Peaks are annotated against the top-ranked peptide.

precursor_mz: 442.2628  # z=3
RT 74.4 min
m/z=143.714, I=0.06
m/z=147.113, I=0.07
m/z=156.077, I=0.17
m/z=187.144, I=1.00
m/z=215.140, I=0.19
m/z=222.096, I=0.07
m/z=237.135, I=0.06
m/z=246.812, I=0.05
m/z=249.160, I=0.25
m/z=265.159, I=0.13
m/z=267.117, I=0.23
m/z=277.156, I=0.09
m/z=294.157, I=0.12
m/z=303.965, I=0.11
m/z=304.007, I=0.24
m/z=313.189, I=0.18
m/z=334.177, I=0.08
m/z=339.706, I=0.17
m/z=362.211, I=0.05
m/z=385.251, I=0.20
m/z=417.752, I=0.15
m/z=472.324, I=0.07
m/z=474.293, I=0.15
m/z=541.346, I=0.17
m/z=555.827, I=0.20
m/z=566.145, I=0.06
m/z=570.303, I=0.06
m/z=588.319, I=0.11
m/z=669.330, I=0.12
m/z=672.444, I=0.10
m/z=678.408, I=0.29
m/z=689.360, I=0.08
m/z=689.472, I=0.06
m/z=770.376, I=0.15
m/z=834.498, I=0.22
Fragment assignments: y5 (541.346) | y6 (678.408) | y6 2+ (339.706) | y8 (834.498) | y8 2+ (417.752) | y9 2+ (474.293) | y10 2+ (555.827) | b2 (215.140) | a2 (187.144) | internal VH (237.135) | internal LY-CO (249.160) | internal LY (277.156) | internal GVH (294.157) | internal YIG (334.177)
Putative peptide: TLYIGVHVPLGR
Confidence: 90%
Precursor error: +0.2 ppm; Explained intensity: 57%; Residues whose order the peaks leave open: T1-L2, G5-V6, V8-R12

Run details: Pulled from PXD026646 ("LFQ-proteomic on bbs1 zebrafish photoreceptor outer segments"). The biological source of the sample is Danio rerio. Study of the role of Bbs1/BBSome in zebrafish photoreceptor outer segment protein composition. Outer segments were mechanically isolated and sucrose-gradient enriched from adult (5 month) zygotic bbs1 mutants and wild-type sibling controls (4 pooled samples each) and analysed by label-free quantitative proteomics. Conditions of this sample: material: photoreceptor outer segments (retina); genotype: bbs1 knockout; time: adult, 5 months; extract: sucrose gradient enriched outer segments. Proteins were proteolysed with trypsin. Spectra from Q Exactive HF, fragmentation method HCD.